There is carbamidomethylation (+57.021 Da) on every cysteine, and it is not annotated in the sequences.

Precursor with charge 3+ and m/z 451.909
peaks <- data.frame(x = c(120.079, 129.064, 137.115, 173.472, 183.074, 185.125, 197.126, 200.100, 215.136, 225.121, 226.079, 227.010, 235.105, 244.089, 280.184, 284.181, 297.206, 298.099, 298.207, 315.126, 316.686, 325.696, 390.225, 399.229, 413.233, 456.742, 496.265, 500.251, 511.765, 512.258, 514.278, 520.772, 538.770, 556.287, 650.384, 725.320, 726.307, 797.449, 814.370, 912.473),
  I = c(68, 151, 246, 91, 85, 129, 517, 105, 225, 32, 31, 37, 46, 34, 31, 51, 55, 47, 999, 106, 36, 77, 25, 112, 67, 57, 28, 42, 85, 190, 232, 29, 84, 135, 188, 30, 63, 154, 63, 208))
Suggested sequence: EIAQDFK(+8.01)TDLR(+10.01)
ID confidence: confident, 99%
Modifications: a heavy SILAC label on K7 and a heavy SILAC label on R11; Monoisotopic mass: 1352.7055 Da; Matched intensity: 68%; Residues whose order the peaks leave open: E1-I2
Explained peaks: y2 at 298.207 | y4 at 514.278 | a2 at 215.136 | y7 at 912.473 | y8-NH3(2+) at 512.258 | y5 at 650.384 | y6 at 797.449 | y9(2+) at 556.287 | y1 at 185.125 | y6(2+) at 399.229 | int(AQD) at 315.126 | int(AQ) at 200.100 | y8-H2O(2+) at 511.765 | y5(2+) at 325.696 | imm F at 120.079 | y3 at 413.233 | y7(2+) at 456.742 | int(FK(+8.01)) at 284.181 | int(DFK(+8.01)T) at 500.251 | int(QD) at 244.089 | b2-H2O at 225.121 | y8(2+) at 520.772 | y4-H2O at 496.265 | y6-H2O(2+) at 390.225

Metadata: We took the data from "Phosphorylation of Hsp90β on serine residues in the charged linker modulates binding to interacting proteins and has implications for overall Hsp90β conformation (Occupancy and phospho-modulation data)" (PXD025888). The sample under study is from Homo sapiens. Spectra from Orbitrap Fusion.